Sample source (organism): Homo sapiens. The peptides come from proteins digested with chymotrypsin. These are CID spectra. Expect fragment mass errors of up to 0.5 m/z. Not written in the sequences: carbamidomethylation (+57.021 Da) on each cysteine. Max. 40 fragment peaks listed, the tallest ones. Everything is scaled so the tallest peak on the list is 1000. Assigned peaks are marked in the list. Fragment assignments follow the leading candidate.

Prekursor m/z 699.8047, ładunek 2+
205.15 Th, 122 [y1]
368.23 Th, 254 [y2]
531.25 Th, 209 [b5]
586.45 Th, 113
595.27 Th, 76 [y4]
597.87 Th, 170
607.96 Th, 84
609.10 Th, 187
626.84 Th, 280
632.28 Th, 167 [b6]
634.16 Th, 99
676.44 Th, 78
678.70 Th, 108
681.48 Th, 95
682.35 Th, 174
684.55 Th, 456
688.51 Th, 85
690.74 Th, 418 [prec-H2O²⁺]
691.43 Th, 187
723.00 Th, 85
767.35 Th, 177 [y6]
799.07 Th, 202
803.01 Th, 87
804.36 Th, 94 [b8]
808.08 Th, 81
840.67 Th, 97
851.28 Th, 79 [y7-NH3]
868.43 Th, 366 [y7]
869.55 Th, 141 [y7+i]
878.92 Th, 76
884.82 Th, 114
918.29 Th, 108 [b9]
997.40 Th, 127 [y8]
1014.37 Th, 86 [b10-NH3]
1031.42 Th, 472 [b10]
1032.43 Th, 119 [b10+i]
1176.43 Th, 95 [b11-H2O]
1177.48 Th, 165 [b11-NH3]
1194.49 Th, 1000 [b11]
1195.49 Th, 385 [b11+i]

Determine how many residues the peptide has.
The peptide has 12 residues.

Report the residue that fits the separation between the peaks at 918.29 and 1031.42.
Gap: 113.13 | Match: leucine or isoleucine (L/I) | Residue mass: 113.08

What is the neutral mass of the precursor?
The m/z less the proton mass (1.00728), all multiplied by 2, is 1397.595 Da.

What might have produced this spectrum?
AMAQETGDNLYW 0.99

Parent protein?
Complement C4-A (C4A, P0C0L4), residues 1219 to 1230; the same sequence is also encoded elsewhere (other genes: 1).